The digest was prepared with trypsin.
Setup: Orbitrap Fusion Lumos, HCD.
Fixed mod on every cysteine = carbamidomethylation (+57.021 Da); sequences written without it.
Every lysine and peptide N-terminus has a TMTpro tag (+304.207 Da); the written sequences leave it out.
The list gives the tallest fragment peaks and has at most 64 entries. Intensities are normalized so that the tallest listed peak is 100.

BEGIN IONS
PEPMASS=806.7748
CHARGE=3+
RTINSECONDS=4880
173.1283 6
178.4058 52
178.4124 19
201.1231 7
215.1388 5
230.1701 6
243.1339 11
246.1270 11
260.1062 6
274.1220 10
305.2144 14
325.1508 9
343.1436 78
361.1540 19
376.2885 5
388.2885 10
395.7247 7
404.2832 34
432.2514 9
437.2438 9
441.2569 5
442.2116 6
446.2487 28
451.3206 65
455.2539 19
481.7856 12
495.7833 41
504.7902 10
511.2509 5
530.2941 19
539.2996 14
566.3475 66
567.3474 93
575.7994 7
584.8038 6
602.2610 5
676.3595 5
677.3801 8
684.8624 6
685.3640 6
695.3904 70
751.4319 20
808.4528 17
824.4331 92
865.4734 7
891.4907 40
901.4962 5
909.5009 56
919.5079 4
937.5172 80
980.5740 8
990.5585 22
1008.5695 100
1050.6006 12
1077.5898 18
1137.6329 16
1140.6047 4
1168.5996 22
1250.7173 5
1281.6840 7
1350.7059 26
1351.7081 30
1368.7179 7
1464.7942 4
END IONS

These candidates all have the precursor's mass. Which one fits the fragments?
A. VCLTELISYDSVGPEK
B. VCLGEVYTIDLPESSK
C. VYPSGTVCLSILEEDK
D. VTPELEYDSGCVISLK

Option C, VYPSGTVCLSILEEDK. Matched b and y ion counts: 2 for A, 2 for B, 17 for C and 2 for D.

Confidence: confident
Peak identities: 1008.5695: b7+, 567.3474: b2+, 824.4331: y4+, 937.5172: y5+, 343.1436: int TVC-H2O, 695.3904: y3+, 566.3475: y2+, 451.3206: y1+, 909.5009: b6+, 891.4907: b6-H2O+, 404.2832: b1+, 1351.7081: b10-H2O+ isotope, 1350.7059: b10-H2O+, 1168.5996: b8+, 990.5585: b7-H2O+, 751.4319: b4+, 361.1540: int TVC, 808.4528: b5+, 1137.6329: y7+, 305.2144: cleaved tag, 1050.6006: y6+, 246.1270: int CL-CO, 243.1339: int LE, 274.1220: int CL, 677.3801: y3-H2O+, 980.5740: a7+, 1368.7179: b10+, 1281.6840: b9+, 201.1231: int TV, 173.1283: int TV-CO, 260.1062: int VC, 215.1388: int LE-CO, 602.2610: int PSGTVC, 1250.7173: y8+, 376.2885: a1+, 1140.6047: a8+, 919.5079: y5-H2O+